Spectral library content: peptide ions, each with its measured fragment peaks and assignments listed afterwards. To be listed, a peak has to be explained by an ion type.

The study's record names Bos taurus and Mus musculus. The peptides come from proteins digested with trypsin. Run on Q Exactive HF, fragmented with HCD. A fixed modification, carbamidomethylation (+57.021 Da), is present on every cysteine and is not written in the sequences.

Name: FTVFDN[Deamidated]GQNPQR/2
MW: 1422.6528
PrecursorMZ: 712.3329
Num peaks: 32
101.071 47 Imm-Q
120.081 652 Imm-F
173.129 146 internal TV-CO
175.119 181 y1
201.123 95 internal TV
219.149 202 internal VF-CO
221.128 430 a2
226.119 91 internal PQ
231.113 999 b2-H2O
247.144 43 internal VF
249.123 463 b2
263.102 83 internal FD
286.152 36 y2-NH3
330.181 502 b3-H2O
340.159 38 internal QNP
348.189 50 b3
362.170 45 internal VFD
383.206 146 y3-NH3
400.230 360 y3
497.246 86 y4-NH3
514.274 115 y4
642.331 66 y5
682.325 45 y6-NH3
699.352 867 y6
797.356 93 y7-NH3
814.379 861 y7
912.380 67 y8-NH3
929.407 699 y8
1058.464 35 y9-H2O
1059.447 52 y9-NH3
1076.475 729 y9
1175.545 289 y10
Certainty: 99%